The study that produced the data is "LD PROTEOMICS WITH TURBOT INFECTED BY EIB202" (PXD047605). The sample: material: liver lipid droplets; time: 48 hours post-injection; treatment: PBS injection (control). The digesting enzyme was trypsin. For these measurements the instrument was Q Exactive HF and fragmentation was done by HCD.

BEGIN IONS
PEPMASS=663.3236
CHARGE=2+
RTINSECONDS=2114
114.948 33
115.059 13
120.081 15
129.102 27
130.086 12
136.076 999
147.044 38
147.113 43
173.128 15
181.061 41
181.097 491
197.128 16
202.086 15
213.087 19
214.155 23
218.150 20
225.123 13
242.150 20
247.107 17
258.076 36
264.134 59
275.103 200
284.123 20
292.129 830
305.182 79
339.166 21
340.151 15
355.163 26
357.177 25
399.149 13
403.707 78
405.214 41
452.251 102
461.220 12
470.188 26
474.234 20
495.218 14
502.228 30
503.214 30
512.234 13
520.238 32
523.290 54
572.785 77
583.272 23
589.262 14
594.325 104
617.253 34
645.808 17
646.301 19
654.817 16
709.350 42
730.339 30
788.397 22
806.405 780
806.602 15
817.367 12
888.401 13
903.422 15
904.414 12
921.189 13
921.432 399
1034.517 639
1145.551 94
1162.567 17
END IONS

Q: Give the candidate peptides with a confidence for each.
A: YQIDPDAAFSAK (99%)

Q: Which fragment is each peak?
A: 120.081 [Imm-F], 129.102 [y1-18], 130.086 [y1-17], 136.076 [Imm-Y], 147.113 [y1], 213.087 [DP internal], 214.155 [QI-28 internal], 218.150 [y2], 242.150 [QI internal], 264.134 [a2], 275.103 [b2-17], 284.123 [PDA internal], 292.129 [b2], 305.182 [y3], 355.163 [PDAA internal], 357.177 [QID internal], 399.149 [DPDA internal], 403.707 [y8^2], 405.214 [b3], 452.251 [y4], 461.220 [y9^2], 502.228 [b4-18], 503.214 [b4-17], 520.238 [b4], 523.290 [y5], 572.785 [y11-18^2], 589.262 [PDAAFS internal], 594.325 [y6], 709.350 [y7], 788.397 [y8-18], 806.405 [y8], 903.422 [y9-18], 921.432 [y9], 1034.517 [y10], 1145.551 [y11-17], 1162.567 [y11]

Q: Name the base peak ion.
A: m/z 136.076 corresponds to Imm-Y, i.e. the immonium ion of tyrosine.

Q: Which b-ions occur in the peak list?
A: b2, b3 and b4.

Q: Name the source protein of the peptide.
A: Non-selective voltage-gated ion channel VDAC1 (F2P81_008927, A0A6A4SXD0), residues 320 to 331; it is shared, with other genes numbering 1.